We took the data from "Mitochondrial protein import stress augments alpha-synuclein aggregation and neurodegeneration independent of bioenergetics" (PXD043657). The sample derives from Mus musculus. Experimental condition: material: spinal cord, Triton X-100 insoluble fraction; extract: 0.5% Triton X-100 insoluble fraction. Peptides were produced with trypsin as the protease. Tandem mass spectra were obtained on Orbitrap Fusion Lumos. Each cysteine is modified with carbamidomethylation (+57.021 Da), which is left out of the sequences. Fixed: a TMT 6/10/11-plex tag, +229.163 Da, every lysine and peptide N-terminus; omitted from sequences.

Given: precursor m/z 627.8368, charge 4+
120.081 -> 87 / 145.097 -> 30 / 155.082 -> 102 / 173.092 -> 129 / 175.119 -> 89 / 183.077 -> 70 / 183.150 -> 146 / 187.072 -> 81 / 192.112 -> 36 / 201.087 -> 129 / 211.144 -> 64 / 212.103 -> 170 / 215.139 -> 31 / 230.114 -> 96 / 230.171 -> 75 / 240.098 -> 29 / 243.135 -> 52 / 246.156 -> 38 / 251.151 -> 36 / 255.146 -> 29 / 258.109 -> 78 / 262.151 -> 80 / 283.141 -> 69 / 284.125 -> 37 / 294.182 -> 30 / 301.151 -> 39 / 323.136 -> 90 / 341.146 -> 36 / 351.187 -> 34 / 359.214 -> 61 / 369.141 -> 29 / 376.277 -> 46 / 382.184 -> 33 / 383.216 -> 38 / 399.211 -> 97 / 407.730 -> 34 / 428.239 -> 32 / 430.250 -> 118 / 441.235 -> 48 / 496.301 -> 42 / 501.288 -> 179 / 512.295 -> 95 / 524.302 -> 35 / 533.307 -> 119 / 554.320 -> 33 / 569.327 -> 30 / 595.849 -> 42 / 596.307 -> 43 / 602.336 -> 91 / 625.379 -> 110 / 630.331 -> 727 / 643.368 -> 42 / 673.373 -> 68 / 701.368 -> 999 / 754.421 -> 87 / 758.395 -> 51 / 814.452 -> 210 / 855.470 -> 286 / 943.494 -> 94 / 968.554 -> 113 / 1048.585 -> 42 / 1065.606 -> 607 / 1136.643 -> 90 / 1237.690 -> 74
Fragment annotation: 175.119 y1, 262.151 y2, 399.211 y3, 512.295 y4, 625.379 y5, 754.421 y6, 855.470 y7, 428.239 y7^2, 968.554 y8, 1065.606 y9, 533.307 y9^2, 1136.643 y10, 1237.690 y11, 359.214 b1, 430.250 b2, 501.288 b3, 630.331 b4, 701.368 b5, 814.452 b6, 943.494 b7, 382.184 y3-NH3, 1048.585 y9-NH3, 524.302 y9-H2O^2, 602.336 a4, 673.373 a5, 145.097 int AT-CO, 155.082 int AT-H2O, 173.092 int AT, 183.077 int AE-H2O, 183.150 int PL-CO, 187.072 int EG, 201.087 int AE, 211.144 int PL, 212.103 int GAT-H2O, 215.139 int LT, 230.114 int GAT, 240.098 int AEG-H2O, 243.135 int IE, 251.151 int LH, 258.109 int AEG, 301.151 int GATA, 441.235 int PLTE, 554.320 int PLTEL, 230.171 intact tag
Leading candidate: EAAEAIEAEGATAPLTELLHSR [0.99]
Elemental formula: C105[13C]4H179N28[15N]O38 | Bond coverage: 18 of 21 | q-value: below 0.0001 | From protein: Catenin beta-1 (Ctnnb1, Q02248) | Protein positions: 626-647 | Taxon: Mus musculus